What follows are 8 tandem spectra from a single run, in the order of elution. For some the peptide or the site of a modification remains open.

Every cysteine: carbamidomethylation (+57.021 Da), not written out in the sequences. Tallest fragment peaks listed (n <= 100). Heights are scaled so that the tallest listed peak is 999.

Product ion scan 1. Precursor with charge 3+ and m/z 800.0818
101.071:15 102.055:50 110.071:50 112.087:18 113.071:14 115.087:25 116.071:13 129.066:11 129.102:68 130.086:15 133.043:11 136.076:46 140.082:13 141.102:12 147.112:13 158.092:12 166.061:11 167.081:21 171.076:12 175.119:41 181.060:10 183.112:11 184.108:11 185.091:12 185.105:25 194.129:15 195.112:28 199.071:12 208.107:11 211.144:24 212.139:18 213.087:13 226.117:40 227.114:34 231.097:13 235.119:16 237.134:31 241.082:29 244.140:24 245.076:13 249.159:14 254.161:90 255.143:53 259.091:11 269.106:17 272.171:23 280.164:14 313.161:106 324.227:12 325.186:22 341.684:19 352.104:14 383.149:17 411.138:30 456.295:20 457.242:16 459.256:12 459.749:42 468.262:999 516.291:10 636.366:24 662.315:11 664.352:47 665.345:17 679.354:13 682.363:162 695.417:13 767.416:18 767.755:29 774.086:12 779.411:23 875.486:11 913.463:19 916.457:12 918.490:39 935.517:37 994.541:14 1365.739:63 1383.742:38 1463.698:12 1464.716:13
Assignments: 175.119 y1 +R, 272.171 y2 +P, 682.363 y6, 341.684 y6(2+), 935.517 y8 +PR, 468.262 y8(2+), 994.541 y18(2+), 244.140 b2 +SR, 411.138 b3 +S[Phospho], 158.092 y1-NH3, 254.161 y2-H2O, 255.143 y2-NH3, 918.490 y8-NH3, 459.749 y8-NH3(2+), 227.114 b2-NH3, 313.161 b3-H3PO4, 916.457 b8-H2O, 1365.739 b13-H3PO4, 767.416 prec-H3PO4(3+), 185.091 int(DP-CO), 211.144 int(PL), 213.087 int(DP), 226.117 int(PQ), 324.227 int(PLL), 664.352 int(PRPQGQ), 101.071 imm(Q), 102.055 imm(E), 112.087 imm(R-NH3), 767.755 prec-H3PO4(3+) 13C
Matches:
1. SRS[Phospho]PLLVTVVESDPRPQGQPR, 90%

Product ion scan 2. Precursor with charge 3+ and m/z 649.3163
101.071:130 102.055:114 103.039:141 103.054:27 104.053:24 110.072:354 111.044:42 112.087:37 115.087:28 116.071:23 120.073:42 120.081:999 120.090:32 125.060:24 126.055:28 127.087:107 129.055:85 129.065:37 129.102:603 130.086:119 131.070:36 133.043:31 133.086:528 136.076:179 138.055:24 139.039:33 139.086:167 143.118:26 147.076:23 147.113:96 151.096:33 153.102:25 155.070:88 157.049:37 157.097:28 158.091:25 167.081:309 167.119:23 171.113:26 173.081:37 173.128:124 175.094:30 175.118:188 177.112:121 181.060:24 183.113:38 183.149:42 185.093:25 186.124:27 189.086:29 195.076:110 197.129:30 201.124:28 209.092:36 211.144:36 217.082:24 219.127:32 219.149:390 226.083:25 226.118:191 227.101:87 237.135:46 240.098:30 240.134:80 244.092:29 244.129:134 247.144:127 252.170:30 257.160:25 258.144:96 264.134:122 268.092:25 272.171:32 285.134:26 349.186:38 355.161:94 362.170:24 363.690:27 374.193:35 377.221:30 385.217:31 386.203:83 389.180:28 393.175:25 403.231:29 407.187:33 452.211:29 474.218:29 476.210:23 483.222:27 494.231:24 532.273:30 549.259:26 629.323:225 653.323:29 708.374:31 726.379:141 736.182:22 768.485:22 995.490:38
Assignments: 147.113 y1 +K, 403.231 y3 +QQ, 532.273 y4 +E, 629.323 y5 +P, 726.379 y6 +P, 363.690 y6(2+), 247.144 b2 +FV, 362.170 b3 +D, 653.323 b5 +KY, 129.102 y1-H2O, 130.086 y1-NH3, 257.160 y2-H2O, 258.144 y2-NH3, 385.217 y3-H2O, 386.203 y3-NH3, 708.374 y6-H2O, 219.149 a2, 355.161 int(PEQ), 452.211 int(PPEQ), 483.222 int(PEQQ), 101.071 imm(Q), 102.055 imm(E), 120.081 imm(F), 136.076 imm(Y)
Matches:
1. FVDKYSISLS[Phospho]PPEQQK, 50%
2. FVDKYSIS[Phospho]LSPPEQQK, 35%
3. FVDKYS[Phospho]ISLSPPEQQK, 10%
These differ only in where the modification sits.

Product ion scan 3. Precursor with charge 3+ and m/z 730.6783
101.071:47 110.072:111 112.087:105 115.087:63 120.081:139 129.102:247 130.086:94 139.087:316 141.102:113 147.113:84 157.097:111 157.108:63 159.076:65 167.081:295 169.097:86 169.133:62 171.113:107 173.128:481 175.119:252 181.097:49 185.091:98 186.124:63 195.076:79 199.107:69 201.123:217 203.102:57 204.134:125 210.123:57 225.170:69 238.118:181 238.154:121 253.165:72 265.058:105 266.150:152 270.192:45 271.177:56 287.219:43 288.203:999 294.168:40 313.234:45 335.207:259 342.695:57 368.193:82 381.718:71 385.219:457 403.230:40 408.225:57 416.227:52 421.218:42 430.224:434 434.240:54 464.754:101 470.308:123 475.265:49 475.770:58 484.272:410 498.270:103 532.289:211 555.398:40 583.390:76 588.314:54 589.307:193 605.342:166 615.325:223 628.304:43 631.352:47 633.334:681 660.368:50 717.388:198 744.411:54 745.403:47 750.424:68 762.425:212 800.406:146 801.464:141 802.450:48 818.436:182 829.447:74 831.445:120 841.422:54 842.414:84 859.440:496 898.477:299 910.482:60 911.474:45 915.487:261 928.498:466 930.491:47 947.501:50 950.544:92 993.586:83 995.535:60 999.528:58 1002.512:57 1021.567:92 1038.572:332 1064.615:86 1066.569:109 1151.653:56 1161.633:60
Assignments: 147.113 y1 +K, 204.134 y2 +G, 408.225 y4 +GF, 762.425 y7 +PTR, 381.718 y7(2+), 270.192 b2 +RI, 385.219 b3 +D, 532.289 b4 +F, 633.334 b5 +T, 129.102 y1-H2O, 130.086 y1-NH3, 186.124 y2-H2O, 744.411 y7-H2O, 745.403 y7-NH3, 831.445 y8-H3PO4, 416.227 y8-H3PO4(2+), 928.498 y9-H3PO4, 464.754 y9-H3PO4(2+), 999.528 y10-H3PO4, 253.165 b2-NH3, 368.193 b3-NH3, 615.325 b5-H2O, 898.477 b8-H3PO4, 995.535 b9-H3PO4, 498.270 b9-H3PO4(2+), 1066.569 b10-H3PO4, 605.342 a5, 266.150 int(PAP), 112.087 imm(R-NH3), 120.081 imm(F)
Matches:
1. RIDFTPVS[Phospho]PAPS[Phospho]PTRGFGK, 99%

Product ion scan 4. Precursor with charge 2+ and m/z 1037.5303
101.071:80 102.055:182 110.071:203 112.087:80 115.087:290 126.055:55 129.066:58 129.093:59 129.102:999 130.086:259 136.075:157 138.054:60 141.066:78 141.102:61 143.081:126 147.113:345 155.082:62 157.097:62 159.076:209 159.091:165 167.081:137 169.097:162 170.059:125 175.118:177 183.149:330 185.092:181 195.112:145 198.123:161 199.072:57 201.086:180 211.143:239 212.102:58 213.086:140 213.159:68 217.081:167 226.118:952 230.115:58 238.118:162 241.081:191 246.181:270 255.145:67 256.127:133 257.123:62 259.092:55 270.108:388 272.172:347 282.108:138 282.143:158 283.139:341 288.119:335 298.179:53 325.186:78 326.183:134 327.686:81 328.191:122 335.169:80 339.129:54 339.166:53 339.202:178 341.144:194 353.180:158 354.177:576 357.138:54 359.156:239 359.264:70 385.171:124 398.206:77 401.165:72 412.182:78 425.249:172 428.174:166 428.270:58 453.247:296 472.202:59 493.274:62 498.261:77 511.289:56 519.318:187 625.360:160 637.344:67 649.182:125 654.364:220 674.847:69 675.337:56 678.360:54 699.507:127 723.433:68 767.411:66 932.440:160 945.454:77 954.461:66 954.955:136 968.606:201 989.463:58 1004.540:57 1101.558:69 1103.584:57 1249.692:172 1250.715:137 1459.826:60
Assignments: 147.113 y1 +K, 246.181 y2 +V, 359.264 y3 +I, 699.507 y6 +KLV, 968.606 y9 +PGD, 159.076 b2 +AS, 288.119 b3 +E, 359.156 b4 +A, 129.102 y1-H2O, 130.086 y1-NH3, 519.318 y10-H3PO4(2+), 625.360 y12-H3PO4(2+), 141.066 b2-H2O, 270.108 b3-H2O, 341.144 b4-H2O, 412.182 b5-H2O, 212.102 int(AAS-H2O), 230.115 int(AAS), 238.118 int(ASP-H2O), 256.127 int(ASP), 398.206 int(PGDK), 511.289 int(PGDKL), 649.182 int(PDS[Phospho]PGD), 102.055 imm(E)
Matches:
1. ASEAASPLPDS[Phospho]PGDKLVIVK, 99%

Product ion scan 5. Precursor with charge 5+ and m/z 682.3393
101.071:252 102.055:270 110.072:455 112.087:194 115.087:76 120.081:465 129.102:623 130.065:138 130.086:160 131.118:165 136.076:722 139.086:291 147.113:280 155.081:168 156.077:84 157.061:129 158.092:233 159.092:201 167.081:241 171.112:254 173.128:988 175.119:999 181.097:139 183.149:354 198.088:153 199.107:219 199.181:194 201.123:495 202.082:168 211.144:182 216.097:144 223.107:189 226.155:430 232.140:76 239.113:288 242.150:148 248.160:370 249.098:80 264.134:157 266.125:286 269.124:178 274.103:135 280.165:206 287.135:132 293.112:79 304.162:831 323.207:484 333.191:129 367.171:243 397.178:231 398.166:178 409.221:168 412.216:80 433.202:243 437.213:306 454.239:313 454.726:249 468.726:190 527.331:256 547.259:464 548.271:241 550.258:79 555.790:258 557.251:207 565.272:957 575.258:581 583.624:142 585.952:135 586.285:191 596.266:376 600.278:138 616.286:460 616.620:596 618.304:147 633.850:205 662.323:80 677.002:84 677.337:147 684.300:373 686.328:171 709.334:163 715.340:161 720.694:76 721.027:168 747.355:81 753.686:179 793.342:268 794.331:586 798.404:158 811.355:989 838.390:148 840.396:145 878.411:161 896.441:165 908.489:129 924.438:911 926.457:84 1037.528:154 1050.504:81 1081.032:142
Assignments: 175.119 y1 +R, 304.162 y2 +E, 433.202 y3 +E, 596.266 y4 +Y, 811.355 y6 +QS, 924.438 y7 +L, 1037.528 y8 +L, 199.107 b2 +TP, 437.213 b4 +TH, 565.272 b5 +Q, 662.323 b6 +P, 616.286 b17(3+), 686.328 b19(3+) +PL, 715.340 b20(3+) +S, 158.092 y1-NH3, 287.135 y2-NH3, 793.342 y6-H2O, 794.331 y6-NH3, 397.178 y6-H2O(2+), 181.097 b2-H2O, 547.259 b5-H2O, 555.790 b11-H3PO4(2+), 171.112 a2, 409.221 a4, 323.207 int(PPK), 367.171 int(THQ), 412.216 int(PLSN), 101.071 imm(Q), 102.055 imm(E), 110.072 imm(H), 112.087 imm(R-NH3), 136.076 imm(Y), 616.620 b17(3+) 13C
Matches:
1. TPTHQPPKPGS[Phospho]PGRPACPLSNLLLQSYEER, 98%

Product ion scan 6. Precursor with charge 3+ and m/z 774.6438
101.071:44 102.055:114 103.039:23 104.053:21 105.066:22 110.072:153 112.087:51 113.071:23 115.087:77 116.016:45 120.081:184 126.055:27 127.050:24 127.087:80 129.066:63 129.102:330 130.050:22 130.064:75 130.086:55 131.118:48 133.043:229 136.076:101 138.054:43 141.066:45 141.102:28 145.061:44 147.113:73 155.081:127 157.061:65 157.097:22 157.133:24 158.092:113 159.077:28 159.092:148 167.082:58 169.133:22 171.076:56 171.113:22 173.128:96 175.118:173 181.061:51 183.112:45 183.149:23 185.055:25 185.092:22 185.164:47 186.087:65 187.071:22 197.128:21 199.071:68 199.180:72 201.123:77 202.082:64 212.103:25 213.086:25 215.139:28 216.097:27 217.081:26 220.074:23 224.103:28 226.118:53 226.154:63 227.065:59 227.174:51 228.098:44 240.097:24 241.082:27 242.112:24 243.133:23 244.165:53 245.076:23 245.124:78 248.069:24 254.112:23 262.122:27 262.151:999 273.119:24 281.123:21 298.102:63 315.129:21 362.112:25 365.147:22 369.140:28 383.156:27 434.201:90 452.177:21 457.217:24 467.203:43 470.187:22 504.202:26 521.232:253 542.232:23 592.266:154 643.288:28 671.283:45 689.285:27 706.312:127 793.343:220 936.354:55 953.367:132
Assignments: 175.118 y1 +R, 262.151 y2 +S, 434.201 y4 +GD, 521.232 y5 +S, 592.266 y6 +A, 706.312 y7 +N, 793.343 y8 +S, 953.367 y9 +C, 155.081 b2 +GP, 212.103 b3 +G, 158.092 y1-NH3, 245.124 y2-NH3, 504.202 y5-NH3, 689.285 y7-NH3, 936.354 y9-NH3, 281.123 b4-H2O, 467.203 b5-H2O, 127.087 a2, 127.050 int(GS-H2O), 141.066 int(AS-H2O), 145.061 int(GS), 159.077 int(AS), 186.087 int(NA), 202.082 int(SN), 216.097 int(ASG), 220.074 int(CS-CO), 224.103 int(PGS-H2O), 242.112 int(PGS), 248.069 int(CS), 273.119 int(SNA), 362.112 int(CSN), 102.055 imm(E), 112.087 imm(R-NH3), 133.043 imm(C(cam)), 159.092 imm(W)
Matches:
1. GPGSWWTSTES[Phospho]LCSNASGDSR, 45%
2. GPGSWWTS[Phospho]TESLCSNASGDSR, 20%
3. GPGSWWTST[Phospho]ESLCSNASGDSR, 15%
4. GPGSWWT[Phospho]STESLCSNASGDSR, 10%
These differ only in where the modification sits.

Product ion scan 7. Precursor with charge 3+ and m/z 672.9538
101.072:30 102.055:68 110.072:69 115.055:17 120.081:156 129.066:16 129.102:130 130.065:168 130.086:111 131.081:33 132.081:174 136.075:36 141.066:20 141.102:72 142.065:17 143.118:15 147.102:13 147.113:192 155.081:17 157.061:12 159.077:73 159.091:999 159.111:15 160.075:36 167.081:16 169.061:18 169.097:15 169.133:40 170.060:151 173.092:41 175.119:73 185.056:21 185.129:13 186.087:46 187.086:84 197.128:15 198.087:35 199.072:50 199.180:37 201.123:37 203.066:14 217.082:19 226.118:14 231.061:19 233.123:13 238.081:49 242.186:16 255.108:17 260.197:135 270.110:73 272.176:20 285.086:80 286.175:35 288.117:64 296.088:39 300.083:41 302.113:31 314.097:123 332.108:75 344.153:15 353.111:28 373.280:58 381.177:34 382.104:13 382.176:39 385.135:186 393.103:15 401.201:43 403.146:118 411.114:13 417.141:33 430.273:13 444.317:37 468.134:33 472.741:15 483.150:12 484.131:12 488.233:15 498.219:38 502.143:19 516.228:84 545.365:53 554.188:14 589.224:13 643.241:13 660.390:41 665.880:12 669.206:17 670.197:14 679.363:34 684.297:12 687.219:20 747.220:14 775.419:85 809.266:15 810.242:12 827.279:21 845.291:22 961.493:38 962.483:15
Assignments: 147.113 y1 +K, 260.197 y2 +I, 373.280 y3 +L, 444.317 y4 +A, 545.365 y5 +T, 660.390 y6 +D, 775.419 y7 +D, 961.493 y8 +W, 159.077 b2 +GT, 344.153 b4 +GQ, 129.102 y1-H2O, 130.086 y1-NH3, 242.186 y2-H2O, 472.741 y8-NH3(2+), 141.066 b2-H2O, 198.087 b3-H2O, 845.291 b9-H3PO4, 131.081 a2, 270.110 int(DTA-H2O), 286.175 int(TAL), 288.117 int(DTA), 314.097 int(DDT-H2O), 332.108 int(DDT), 401.201 int(DTAL), 403.146 int(DDTA), 417.141 int(WDD), 101.072 imm(Q), 159.091 imm(W)
Matches:
1. GTGQS[Phospho]DDSDIWDDTALIK, 55%
2. GTGQSDDS[Phospho]DIWDDTALIK, 45%
These differ only in where the modification sits.

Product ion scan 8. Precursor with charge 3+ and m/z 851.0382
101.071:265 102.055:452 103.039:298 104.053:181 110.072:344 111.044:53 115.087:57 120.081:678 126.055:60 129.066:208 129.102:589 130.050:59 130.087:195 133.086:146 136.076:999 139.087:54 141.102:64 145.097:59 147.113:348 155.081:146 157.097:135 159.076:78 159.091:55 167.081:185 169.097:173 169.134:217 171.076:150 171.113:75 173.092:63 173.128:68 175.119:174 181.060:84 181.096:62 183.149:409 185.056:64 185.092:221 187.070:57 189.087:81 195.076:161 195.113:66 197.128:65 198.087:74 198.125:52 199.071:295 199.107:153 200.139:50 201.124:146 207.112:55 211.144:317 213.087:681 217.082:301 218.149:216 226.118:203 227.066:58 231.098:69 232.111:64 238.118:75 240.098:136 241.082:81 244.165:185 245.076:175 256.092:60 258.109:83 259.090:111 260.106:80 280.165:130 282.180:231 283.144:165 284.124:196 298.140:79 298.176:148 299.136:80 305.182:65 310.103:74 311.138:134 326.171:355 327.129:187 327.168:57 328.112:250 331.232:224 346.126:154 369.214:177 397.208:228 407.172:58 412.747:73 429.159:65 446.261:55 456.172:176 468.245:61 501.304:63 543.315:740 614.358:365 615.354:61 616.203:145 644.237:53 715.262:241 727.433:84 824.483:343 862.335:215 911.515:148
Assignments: 147.113 y1 +K, 218.149 y2 +A, 331.232 y3 +L, 446.261 y4 +D, 543.315 y5 +P, 614.358 y6 +A, 727.433 y7 +L, 824.483 y8 +P, 412.747 y8(2+), 911.515 y9 +S, 129.066 b2 +AG, 129.102 y1-H2O, 130.087 y1-NH3, 200.139 y2-H2O, 201.124 y2-NH3, 198.087 b3-H3PO4, 327.129 b4-H3PO4, 456.172 b5-H3PO4, 616.203 b6-H3PO4, 715.262 b7-H3PO4, 862.335 b8-H3PO4, 101.071 a2, 280.165 int(SPL-H2O), 282.180 int(PLA), 284.124 int(APD), 298.176 int(SPL), 326.171 int(PDL), 328.112 int(TDE-H2O), 346.126 int(TDE), 369.214 int(ASPL), 397.208 int(LAPD), 407.172 int(CVF), 102.055 imm(E), 120.081 imm(F), 136.076 imm(Y)
Matches:
1. AGS[Phospho]EECVFYTDETASPLAPDLAK, 85%
2. AGSEECVFYTDET[Phospho]ASPLAPDLAK, 10%
These differ only in where the modification sits.

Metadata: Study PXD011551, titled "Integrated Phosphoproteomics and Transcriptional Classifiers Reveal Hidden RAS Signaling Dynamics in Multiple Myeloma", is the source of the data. Sample source (organism): Homo sapiens. Experimental condition: health: multiple myeloma; strain: MM.1S; extract: phosphopeptide enrichment (Fe3+-IMAC). Proteins were digested with trypsin. Spectra were acquired by HCD fragmentation; the instrument was Q Exactive Plus.